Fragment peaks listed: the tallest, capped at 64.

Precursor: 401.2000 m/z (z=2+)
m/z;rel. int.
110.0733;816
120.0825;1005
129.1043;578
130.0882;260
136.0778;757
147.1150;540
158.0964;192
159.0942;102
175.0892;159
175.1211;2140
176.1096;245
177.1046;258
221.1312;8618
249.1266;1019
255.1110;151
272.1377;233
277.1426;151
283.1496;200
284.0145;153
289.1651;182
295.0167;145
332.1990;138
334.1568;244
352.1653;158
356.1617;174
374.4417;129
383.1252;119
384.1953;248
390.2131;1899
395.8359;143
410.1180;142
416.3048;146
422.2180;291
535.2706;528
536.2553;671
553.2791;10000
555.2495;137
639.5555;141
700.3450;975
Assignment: TFYTNR
Estimated probability: 99%
Also possible: none
PTMs: none | Molecular formula: C36H52N10O11 | Calculated mass: 800.3817 Da | Precursor error: +4.7 ppm | Intensity explained: 84% | From protein: Adenylyl cyclase-associated protein 2 (CAP2, P40123) | Location: 164-169 | Taxon: Homo sapiens | Observed mass: 800.385 Da | Order not fixed by the main ion series: none
Fragment annotation: 120.0825 [F immonium], 136.0778 [Y immonium], 158.0964 [y1-NH3], 175.1211 [y1], 221.1312 [a2], 249.1266 [b2], 272.1377 [y2-NH3], 277.1426 [y4²⁺], 289.1651 [y2], 384.1953 [a3], 390.2131 [y3], 535.2706 [y4-H2O], 536.2553 [y4-NH3], 553.2791 [y4], 700.3450 [y5]

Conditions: This one is from Homo sapiens. Dissociation method: HCD.